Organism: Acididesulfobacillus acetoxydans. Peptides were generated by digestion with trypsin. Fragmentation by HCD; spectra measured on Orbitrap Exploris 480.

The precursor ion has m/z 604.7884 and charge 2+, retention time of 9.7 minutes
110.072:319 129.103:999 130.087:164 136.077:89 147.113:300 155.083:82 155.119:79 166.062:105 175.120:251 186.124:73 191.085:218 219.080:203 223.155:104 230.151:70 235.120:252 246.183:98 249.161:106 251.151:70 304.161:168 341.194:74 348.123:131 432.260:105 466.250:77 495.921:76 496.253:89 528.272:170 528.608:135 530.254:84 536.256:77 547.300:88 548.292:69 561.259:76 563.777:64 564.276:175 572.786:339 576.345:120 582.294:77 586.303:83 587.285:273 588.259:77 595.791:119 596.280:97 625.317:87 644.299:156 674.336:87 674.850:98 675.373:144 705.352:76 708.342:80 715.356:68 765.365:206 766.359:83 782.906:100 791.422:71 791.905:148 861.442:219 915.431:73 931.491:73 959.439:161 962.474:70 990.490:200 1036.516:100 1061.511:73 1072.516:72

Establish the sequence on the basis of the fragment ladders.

The precursor sits at m/z 604.7884 with charge 2+, so the neutral mass is 1207.562 Da.

Beginning at water plus a proton (19.018), read the y ions from the C-terminus:
y1 147.113: +128.095 = K
y2 246.183: +99.070 = V
y3 432.260: +186.077 = W
y5 675.373: +243.113 = maybe D + K, or G + W; order not shown
y(n) 861.442: +186.069 = maybe W, or A + D, or E + G; order not shown
y(n) 990.490: +129.048 = E
y(n) 1061.511: +71.021 = A
MH+ - last y ion: 147.06 = M(+15.99)

Here is the b series, read from the N-terminus and starting from a proton (1.007):
b2 219.080: +218.073 = maybe A + M(+15.99), or M + S; order not shown
b3 348.123: +129.043 = E

What the steps support is M[Oxidation]AE[186.069 Da][243.113 Da]WVK; they leave the rest open.

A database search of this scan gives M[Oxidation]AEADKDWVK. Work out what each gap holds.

186.069 = AD (calculated 186.064)
243.113 = KD (calculated 243.122)
The peptide's calculated mass is 1207.554 Da.

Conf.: confident
Ion assignments: 147.113 y1 | 246.183 y2 | 432.260 y3 | 675.373 y5 | 861.442 y7 | 990.490 y8 | 1061.511 y9 | 219.080 b2 | 348.123 b3 | 129.103 y1-H2O | 130.087 y1-NH3 | 530.254 y4-NH3 | 155.083 b2-CH4SO | 191.085 a2 | 572.786 precursor-CH4SO(2+) | 596.280 precursor-NH3(2+)